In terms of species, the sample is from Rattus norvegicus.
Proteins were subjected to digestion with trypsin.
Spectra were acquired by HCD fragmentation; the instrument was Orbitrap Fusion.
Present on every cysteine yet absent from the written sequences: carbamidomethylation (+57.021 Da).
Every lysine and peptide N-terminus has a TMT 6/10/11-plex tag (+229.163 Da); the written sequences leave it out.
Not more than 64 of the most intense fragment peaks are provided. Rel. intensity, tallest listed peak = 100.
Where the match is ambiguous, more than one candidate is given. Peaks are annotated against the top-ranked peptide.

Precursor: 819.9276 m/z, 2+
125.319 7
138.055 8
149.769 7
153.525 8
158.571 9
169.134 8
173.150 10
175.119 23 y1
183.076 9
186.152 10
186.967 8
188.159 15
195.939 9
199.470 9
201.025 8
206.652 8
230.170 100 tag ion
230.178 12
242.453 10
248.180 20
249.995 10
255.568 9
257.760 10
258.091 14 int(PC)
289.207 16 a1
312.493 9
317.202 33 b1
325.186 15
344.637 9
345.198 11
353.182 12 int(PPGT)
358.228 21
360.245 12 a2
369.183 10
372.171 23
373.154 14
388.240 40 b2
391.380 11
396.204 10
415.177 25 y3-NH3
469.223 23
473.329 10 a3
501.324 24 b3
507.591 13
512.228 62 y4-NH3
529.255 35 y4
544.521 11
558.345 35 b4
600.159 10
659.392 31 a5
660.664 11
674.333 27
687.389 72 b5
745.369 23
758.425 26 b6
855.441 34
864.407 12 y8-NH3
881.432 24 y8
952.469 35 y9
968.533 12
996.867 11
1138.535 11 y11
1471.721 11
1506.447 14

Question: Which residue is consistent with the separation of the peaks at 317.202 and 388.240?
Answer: A residue mass of 71.037, that of alanine (A), matches the observed gap of 71.038.

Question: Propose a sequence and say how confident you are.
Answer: SALGEAPPGTPPCR (firm)

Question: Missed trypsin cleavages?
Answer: No.

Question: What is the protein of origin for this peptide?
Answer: Zinc finger protein 428 (Zfp428, D4A7Q6), residues 101 to 114.

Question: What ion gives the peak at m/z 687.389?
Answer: m/z 687.389: b5, the first 5 residues (SALGE), charge 1+.